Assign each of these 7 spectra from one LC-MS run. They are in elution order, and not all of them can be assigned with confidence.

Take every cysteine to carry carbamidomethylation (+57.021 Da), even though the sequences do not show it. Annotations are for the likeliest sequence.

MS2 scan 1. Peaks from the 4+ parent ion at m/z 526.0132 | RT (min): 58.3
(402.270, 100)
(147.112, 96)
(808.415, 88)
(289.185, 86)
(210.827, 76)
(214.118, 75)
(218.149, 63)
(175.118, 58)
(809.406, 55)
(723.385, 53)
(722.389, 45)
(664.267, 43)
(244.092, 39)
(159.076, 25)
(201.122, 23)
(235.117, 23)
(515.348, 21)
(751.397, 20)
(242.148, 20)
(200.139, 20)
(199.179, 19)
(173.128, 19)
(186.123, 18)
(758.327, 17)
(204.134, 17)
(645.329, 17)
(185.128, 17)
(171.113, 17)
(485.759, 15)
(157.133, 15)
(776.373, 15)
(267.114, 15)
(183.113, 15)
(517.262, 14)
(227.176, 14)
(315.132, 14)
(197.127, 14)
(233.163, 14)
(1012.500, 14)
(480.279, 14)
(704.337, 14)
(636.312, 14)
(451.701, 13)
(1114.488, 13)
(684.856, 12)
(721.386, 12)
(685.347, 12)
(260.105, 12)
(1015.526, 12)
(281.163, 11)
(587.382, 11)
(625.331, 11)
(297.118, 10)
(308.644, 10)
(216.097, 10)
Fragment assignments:
147.112 y1
218.149 y2
289.185 y3
402.270 y4
515.348 y5
1015.526 y11
625.331 y13^2
159.076 b2
758.327 b15^2
200.139 y2-H2O
201.122 y2-NH3
684.856 y14-H2O^2
685.347 y14-NH3^2
244.092 int. GGE
Likeliest peptide: GTNEALEHPHAGGEDALLAAK, 0.90
Precursor error: +0.0 ppm

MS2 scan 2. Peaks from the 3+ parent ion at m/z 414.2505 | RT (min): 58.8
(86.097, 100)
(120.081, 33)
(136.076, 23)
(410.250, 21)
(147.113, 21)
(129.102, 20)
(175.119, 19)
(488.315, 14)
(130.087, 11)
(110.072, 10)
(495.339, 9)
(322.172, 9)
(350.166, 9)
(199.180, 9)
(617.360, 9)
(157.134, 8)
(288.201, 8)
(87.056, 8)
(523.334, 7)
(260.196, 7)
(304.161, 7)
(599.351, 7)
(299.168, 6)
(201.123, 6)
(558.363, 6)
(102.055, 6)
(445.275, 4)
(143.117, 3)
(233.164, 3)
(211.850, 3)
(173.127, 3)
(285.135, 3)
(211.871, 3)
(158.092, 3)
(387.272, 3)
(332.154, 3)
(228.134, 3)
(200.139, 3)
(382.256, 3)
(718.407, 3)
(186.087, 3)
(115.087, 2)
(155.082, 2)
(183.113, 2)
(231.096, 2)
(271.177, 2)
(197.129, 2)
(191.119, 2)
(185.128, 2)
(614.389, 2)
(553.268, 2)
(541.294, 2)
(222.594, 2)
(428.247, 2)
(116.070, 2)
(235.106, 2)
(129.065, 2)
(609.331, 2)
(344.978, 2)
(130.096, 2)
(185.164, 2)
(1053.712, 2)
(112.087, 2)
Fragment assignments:
175.119 y1
288.201 y2
387.272 y3
488.315 y4
617.360 y5
718.407 y6
410.250 b4
523.334 b5
158.092 y1-NH3
271.177 y2-NH3
599.351 y5-H2O
382.256 a4
495.339 a5
173.127 int. TV-CO
183.113 int. TV-H2O
197.129 int. PV
201.123 int. TV
231.096 int. TE
86.097 Imm-L/I
102.055 Imm-E
112.087 Imm-R-NH3
Likeliest peptide: RPVGITETVLR, 0.99
Precursor error: -0.2 ppm

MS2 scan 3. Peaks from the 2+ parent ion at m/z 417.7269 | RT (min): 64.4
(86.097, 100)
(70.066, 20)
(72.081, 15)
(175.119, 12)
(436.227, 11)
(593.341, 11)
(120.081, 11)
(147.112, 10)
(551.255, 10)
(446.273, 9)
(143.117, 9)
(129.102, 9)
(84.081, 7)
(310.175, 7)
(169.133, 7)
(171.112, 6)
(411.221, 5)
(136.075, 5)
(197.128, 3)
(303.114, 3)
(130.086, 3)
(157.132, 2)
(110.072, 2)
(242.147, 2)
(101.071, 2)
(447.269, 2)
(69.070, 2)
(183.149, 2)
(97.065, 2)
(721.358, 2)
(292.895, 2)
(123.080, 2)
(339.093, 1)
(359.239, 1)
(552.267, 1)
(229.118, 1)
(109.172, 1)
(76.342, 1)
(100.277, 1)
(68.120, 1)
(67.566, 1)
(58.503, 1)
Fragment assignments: no ion series assigned
Likeliest peptide: no peptide assigned

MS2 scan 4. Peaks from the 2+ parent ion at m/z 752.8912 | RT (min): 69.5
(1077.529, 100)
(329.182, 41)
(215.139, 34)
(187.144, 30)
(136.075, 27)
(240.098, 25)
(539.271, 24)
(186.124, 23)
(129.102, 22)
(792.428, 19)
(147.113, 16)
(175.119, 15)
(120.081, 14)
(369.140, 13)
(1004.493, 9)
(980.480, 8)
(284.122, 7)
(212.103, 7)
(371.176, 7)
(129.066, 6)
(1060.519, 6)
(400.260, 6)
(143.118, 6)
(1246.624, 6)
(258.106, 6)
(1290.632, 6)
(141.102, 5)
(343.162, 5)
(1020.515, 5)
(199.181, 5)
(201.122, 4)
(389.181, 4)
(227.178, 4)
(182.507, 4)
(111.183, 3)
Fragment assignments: no ion series assigned
Likeliest peptide: unassigned

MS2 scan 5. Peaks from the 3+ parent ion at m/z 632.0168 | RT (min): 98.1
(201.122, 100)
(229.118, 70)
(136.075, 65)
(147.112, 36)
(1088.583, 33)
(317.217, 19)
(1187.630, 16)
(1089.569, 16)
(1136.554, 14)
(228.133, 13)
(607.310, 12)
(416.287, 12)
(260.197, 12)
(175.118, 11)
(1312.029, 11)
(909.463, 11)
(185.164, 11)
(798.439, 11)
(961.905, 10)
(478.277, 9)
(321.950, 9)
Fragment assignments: no ion series assigned
Likeliest peptide: no reliable match

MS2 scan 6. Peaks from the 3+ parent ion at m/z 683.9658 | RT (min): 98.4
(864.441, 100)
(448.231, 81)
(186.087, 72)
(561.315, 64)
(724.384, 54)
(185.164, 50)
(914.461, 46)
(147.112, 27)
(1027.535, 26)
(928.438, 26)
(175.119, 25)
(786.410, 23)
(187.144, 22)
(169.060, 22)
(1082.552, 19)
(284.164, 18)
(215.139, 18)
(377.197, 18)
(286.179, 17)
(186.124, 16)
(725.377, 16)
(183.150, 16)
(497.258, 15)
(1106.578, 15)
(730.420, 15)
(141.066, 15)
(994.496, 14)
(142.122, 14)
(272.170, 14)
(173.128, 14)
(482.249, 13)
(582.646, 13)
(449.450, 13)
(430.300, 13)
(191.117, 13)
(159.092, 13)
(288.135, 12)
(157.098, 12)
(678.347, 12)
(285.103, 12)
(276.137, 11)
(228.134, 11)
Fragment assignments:
175.119 y1
377.197 y3
448.231 y4
561.315 y5
724.384 y6
928.438 y8
186.087 b2
864.441 y8-CH4SO
169.060 b2-NH3
Likeliest peptide: ANFQGECSEVGM(+15.99)YLAMAR, 0.90
Precursor error: +0.1 ppm

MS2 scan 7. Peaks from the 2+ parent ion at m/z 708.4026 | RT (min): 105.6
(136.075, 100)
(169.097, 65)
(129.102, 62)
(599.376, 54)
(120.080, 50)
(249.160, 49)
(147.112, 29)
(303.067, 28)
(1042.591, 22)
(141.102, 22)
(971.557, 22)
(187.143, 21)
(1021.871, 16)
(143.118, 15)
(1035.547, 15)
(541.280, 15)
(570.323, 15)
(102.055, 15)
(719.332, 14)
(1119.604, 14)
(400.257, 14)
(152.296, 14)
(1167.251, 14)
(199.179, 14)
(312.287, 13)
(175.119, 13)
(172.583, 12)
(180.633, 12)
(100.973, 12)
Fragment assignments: no ion series assigned
Likeliest peptide: unassigned

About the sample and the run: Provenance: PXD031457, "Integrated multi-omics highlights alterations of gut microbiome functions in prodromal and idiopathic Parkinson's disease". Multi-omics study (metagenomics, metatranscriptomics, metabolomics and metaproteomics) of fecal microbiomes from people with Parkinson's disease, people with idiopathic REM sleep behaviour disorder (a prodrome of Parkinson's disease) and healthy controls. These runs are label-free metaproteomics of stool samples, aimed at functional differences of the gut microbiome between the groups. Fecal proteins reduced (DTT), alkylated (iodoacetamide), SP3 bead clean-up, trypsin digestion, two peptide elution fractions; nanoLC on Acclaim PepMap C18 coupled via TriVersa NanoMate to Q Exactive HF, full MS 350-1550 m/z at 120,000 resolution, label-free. Conditions of this sample: organism: human gut metagenome; material: feces. Digestion: trypsin. Instrument for these spectra: Q Exactive HF.